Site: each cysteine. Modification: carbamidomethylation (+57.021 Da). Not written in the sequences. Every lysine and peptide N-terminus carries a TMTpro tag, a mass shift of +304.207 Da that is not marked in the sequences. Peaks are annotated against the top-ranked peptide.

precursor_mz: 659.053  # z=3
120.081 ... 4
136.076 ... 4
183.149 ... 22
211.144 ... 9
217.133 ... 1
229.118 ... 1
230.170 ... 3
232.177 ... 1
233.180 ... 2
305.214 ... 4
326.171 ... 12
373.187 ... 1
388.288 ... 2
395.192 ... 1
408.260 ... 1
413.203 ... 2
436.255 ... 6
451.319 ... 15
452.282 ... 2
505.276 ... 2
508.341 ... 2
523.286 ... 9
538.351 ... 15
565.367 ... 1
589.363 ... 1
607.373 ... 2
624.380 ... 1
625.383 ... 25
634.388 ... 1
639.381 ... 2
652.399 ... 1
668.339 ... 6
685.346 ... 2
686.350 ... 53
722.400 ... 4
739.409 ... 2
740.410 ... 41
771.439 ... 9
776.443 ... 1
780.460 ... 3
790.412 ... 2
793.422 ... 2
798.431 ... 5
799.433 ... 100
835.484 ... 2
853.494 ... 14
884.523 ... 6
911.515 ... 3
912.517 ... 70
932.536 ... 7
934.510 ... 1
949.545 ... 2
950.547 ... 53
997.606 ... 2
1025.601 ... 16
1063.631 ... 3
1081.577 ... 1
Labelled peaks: 451.319 -> y1 +K, 538.351 -> y2 +S, 625.383 -> y3 +S, 740.410 -> y4 +D, 853.494 -> y5 +L, 950.547 -> y6 +P, 1063.631 -> y7 +L, 436.255 -> b1 +M, 523.286 -> b2 +S, 686.350 -> b3 +Y, 799.433 -> b4 +L, 912.517 -> b5 +L, 1025.601 -> b6 +L, 607.373 -> y3-H2O, 722.400 -> y4-H2O, 835.484 -> y5-H2O, 932.536 -> y6-H2O, 505.276 -> b2-H2O, 668.339 -> b3-H2O, 408.260 -> a1, 771.439 -> a4, 884.523 -> a5, 997.606 -> a6, 183.149 -> int. LP-CO, 211.144 -> int. LP, 229.118 -> int. LD, 326.171 -> int. PLD, 413.203 -> int. PLDS, 136.076 -> imm Y, 305.214 -> intact tag
Assignment: MSYLLLPLDSSK
Probability correct: 99%
Share of listed intensity explained: 91%; Protein's organism: Rattus norvegicus; Order not shown by the fragments: none
Likely also present: FLSQPFQVAEVFTGHMGK/4 at m/z 658.61, with 508.341 -> y2, 565.367 -> b2, 639.381 -> y3, 652.399 -> b3, 776.443 -> y4, 780.460 -> b4, 934.510 -> y6, 1081.577 -> y7

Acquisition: The sample material stems from Rattus norvegicus. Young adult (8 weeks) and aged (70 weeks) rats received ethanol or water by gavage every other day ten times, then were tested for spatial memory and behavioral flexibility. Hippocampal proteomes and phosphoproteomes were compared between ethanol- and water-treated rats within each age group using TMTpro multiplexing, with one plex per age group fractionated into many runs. The sample: material: hippocampus; time: aged (70 weeks old at start); tmt mix: ethanol gavage and water gavage rats; fraction: 21. Enzyme used for proteolysis: trypsin. The instrument in this experiment was Q Exactive HF.